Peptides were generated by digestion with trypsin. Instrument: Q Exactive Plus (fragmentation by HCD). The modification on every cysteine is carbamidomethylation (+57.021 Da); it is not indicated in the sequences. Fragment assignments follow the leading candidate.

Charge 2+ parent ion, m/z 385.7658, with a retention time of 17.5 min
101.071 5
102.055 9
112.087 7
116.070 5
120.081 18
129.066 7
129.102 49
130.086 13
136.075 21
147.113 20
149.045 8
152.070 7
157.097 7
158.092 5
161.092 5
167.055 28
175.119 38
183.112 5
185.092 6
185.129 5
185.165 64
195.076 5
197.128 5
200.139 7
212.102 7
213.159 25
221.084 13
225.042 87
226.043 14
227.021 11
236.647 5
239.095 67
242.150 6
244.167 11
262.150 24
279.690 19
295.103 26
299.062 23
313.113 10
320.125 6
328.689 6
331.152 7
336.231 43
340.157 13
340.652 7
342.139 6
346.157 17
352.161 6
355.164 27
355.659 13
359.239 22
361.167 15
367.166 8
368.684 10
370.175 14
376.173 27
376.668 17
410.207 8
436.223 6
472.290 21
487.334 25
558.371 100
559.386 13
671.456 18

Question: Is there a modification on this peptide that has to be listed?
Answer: No modification to report.

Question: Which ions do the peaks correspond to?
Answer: 175.12 = y1, 359.24 = y3, 487.33 = y4, 558.37 = y5, 279.69 = y5^2, 671.46 = y6, 336.23 = y6^2, 213.16 = b2, 158.09 = y1-NH3, 185.17 = a2, 112.09 = Imm-R-NH3

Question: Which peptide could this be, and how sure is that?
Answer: VLAKALR [99%]

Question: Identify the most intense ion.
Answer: That peak, m/z 558.371, is y5: the last 5 residues (AKALR), charge 1+.